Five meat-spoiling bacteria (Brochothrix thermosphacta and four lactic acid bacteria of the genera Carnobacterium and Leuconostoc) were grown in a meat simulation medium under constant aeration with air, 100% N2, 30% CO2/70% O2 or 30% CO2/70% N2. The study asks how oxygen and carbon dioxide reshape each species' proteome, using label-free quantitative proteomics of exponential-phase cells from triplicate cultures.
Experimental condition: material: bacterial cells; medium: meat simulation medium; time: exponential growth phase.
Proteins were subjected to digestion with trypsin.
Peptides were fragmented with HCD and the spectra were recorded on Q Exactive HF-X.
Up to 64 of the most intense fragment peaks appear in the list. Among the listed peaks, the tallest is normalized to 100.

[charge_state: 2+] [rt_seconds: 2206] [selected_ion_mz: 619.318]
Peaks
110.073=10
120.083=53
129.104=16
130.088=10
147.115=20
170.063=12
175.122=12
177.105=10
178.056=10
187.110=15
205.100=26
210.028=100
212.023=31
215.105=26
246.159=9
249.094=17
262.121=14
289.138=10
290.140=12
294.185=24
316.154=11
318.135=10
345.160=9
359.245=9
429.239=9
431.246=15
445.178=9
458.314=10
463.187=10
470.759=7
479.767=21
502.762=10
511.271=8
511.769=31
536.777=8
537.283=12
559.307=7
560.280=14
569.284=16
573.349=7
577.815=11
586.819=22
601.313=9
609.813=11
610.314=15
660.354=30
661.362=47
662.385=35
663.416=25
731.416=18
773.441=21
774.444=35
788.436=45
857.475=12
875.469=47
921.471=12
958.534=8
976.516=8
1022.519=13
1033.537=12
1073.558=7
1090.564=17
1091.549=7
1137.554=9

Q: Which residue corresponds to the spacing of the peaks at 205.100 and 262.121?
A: They sit 57.021 apart, and that matches glycine (G) (residue mass 57.021).

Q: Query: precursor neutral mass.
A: 1236.621 Da, calculated as (m/z − 1.00728) × 2.

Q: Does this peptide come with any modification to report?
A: No reportable modification.

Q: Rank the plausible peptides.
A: FGGTSGGTDVIAR
Conf.: 0.99
Not ruled out: none in contention

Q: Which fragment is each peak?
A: 120.083 [immonium F]; 175.122 [y1]; 177.105 [a2]; 205.100 [b2]; 246.159 [y2]; 262.121 [b3]; 316.154 [internal-TDV]; 345.160 [b4-H2O]; 359.245 [y3]; 429.239 [internal-TDVI]; 458.314 [y4]; 536.777 [y12-H2O^2]; 573.349 [y5]; 610.314 [precursor-H2O^2]; 731.416 [y7]; 788.436 [y8]; 875.469 [y9]; 976.516 [y10]; 1033.537 [y11]; 1090.564 [y12]

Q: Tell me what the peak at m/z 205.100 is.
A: The ion observed at m/z 205.100 is b2. It represents the first 2 residues (FG), charge 1+.

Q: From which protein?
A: YitT family protein (KII88_06285, A0AB35G0M0, Leuconostoc gelidum), residues 132 to 144 (other genes whose proteins hold it: 1).

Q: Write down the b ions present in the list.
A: b2 and b3.